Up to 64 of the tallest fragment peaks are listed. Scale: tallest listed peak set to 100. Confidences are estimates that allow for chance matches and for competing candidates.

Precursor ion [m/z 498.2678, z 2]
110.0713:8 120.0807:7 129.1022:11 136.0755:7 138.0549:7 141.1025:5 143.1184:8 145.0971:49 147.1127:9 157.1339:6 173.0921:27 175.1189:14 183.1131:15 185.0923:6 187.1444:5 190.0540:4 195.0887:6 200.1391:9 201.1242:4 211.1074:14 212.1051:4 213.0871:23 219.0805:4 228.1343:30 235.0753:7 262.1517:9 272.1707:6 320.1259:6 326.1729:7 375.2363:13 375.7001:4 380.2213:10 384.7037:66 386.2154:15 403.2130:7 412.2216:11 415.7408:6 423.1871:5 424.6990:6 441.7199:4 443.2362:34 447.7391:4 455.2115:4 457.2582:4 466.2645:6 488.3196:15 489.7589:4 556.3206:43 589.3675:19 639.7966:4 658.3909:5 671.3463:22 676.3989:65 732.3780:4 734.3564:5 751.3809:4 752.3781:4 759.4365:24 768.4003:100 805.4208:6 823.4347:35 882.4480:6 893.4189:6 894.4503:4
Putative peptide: INPDLGPGGR
How sure: 99%
Calculated monoisotopic mass: 994.5196 Da
Precursor error: +1.5 ppm
Intensity explained: 46%
Cleavages seen: 7 of 9
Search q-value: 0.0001
Precursor neutral mass: 994.521 Da
Fragment assignments:
175.1189 y(1)+
386.2154 y(4)+
443.2362 y(5)+
556.3206 y(6)+
671.3463 y(7)+
768.4003 y(8)+
384.7037 y(8)++
882.4480 y(9)+
228.1343 b(2)+
751.3809 y(8)-NH3+
375.7001 y(8)-H2O++
211.1074 b(2)-NH3+
423.1871 b(4)-NH3+
200.1391 a(2)+
489.7589 p-NH3++
185.0923 internal PD-CO
212.1051 internal NP
213.0871 internal PD
326.1729 internal PDL

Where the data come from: This one is from Scophthalmus maximus. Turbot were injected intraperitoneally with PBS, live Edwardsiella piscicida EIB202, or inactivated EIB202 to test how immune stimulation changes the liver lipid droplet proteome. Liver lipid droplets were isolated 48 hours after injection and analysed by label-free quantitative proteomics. Recorded for this sample: material: liver lipid droplets; time: 48 hours post-injection; treatment: PBS injection (control). Digest: trypsin. Acquired on Q Exactive HF with HCD.